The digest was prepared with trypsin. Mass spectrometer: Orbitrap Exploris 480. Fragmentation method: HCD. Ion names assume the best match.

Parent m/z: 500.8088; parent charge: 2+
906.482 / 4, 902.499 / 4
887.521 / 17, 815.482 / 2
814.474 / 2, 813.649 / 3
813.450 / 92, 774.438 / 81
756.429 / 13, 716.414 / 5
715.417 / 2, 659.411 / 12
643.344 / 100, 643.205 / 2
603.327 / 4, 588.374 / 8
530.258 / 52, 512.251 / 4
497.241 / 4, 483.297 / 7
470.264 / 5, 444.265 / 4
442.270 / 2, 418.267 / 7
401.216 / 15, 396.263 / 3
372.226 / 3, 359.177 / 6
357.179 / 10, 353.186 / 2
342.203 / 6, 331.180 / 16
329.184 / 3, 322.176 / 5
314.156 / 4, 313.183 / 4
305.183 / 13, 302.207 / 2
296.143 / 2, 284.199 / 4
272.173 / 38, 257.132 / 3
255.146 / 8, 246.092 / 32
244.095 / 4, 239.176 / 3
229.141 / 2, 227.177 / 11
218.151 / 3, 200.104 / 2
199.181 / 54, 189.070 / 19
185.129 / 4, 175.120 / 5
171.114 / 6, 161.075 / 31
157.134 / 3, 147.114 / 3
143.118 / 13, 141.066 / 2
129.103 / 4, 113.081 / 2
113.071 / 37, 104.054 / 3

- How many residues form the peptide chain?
  Its length is 10 residues.

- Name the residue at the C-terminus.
  Lysine (K).

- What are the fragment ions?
  129.103	y1-H2O
147.114	y1
199.181	a2
218.151	y2
227.177	b2
244.095	DAG internal
284.199	GLI internal
305.183	y3
342.203	b3
357.179	IDAG internal
418.267	y4
442.270	a5
444.265	y9^2+
470.264	b5
588.374	y6
659.411	y7
756.429	y8-H2O
774.438	y8
887.521	y9

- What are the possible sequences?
  IIDAGLISAK
Posterior probability: 0.99
Other candidates: n/a
Likely co-fragmented peptide: GMGLLEEPR [z=2] - y1 175.120, b2 189.070, b3 246.092, y2 272.173, b4 359.177, y3 401.216, y4 530.258, y5 643.344, y7 813.450